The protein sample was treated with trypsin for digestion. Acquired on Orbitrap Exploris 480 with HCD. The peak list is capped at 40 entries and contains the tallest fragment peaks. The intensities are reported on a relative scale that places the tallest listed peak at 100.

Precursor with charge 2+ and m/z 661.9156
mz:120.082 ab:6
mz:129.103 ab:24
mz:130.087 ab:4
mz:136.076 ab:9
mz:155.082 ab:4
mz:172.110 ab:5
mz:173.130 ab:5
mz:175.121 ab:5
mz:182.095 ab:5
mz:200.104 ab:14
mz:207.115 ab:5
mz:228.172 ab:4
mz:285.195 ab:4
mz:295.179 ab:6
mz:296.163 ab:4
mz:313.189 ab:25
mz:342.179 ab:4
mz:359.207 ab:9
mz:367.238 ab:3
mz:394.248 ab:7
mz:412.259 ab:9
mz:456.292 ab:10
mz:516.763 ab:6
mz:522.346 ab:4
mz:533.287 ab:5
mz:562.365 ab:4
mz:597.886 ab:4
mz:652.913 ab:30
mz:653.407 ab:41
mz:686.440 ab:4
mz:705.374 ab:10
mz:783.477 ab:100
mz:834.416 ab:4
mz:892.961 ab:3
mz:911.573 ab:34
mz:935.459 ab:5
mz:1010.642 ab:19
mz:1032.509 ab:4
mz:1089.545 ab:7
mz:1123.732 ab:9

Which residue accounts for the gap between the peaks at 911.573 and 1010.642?
The separation is 99.069, consistent with valine (V) at residue mass 99.068.

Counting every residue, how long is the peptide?
It contains 12 residues.

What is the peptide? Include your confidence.
QALVKPTLIPSR, probability 0.99

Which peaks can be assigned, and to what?
175.121 [y(1) +R] | 359.207 [y(3) +PS] | 783.477 [y(7)] | 911.573 [y(8) +K] | 456.292 [y(8)++] | 1010.642 [y(9) +V] | 1123.732 [y(10) +L] | 562.365 [y(10)++] | 597.886 [y(11)++ +A] | 200.104 [b(2) +QA] | 313.189 [b(3) +L] | 412.259 [b(4) +V] | 342.179 [y(3)-NH3] | 182.095 [b(2)-H2O] | 295.179 [b(3)-H2O] | 296.163 [b(3)-NH3] | 394.248 [b(4)-H2O] | 522.346 [b(5)-H2O] | 172.110 [a(2)] | 285.195 [a(3)] | 652.913 [precursor-H2O++] | 653.407 [precursor-NH3++] | 228.172 [VK internal]

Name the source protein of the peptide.
Damage-control phosphatase ARMT1-like metal-binding domain-containing protein (C3Y92_06435, A0A4P6HJ70, Solidesulfovibrio carbinolicus), residues 122 to 133.

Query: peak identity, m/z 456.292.
The identity of the m/z 456.292 peak is y(8)++: the last 8 residues (KPTLIPSR), charge 2+.